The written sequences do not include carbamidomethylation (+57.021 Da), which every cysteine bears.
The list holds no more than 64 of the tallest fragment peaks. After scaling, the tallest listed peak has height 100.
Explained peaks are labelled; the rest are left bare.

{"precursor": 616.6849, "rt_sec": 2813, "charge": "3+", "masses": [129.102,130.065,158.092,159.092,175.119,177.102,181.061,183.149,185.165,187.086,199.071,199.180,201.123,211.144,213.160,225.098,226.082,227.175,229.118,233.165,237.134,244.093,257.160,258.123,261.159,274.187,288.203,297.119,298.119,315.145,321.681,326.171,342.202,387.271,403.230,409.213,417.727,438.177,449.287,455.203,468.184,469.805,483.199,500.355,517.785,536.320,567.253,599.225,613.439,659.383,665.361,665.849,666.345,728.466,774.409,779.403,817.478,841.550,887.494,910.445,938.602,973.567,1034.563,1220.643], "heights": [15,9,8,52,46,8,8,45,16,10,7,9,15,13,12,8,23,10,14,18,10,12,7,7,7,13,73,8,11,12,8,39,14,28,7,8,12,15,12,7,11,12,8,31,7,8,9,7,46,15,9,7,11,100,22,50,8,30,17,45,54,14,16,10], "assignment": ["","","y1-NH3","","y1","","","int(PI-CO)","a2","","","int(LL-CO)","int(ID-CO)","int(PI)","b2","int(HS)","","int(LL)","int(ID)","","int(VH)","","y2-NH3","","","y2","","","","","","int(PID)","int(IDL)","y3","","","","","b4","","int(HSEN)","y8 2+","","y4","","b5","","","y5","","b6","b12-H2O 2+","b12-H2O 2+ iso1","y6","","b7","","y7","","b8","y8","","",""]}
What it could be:
* LVVHSENMPIDLLLVR (99%)
Molecular formula: C83H142N22O23S | Monoisotopic mass: 1847.0339 Da | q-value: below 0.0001 | Protein: ATP phosphoribosyltransferase (hisG, B6EJ87) | Protein's organism: Aliivibrio salmonicida | Observed mass: 1847.033 Da | Order not fixed by the main ion series: L1-V2, V3-H4
Likely interfering peptide: ENAWQWFIDQKDLR [z=3] - b2 244.093, y2 288.203, y3 403.230, y5 659.383, y6 774.409, y7 887.494, y8 1034.563, y9 1220.643

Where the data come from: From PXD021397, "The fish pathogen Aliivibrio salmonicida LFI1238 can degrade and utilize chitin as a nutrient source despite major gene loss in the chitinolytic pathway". Sample origin: Aliivibrio salmonicida LFI1238. Proteolysis: trypsin. Which instrument and fragmentation? Q Exactive and HCD.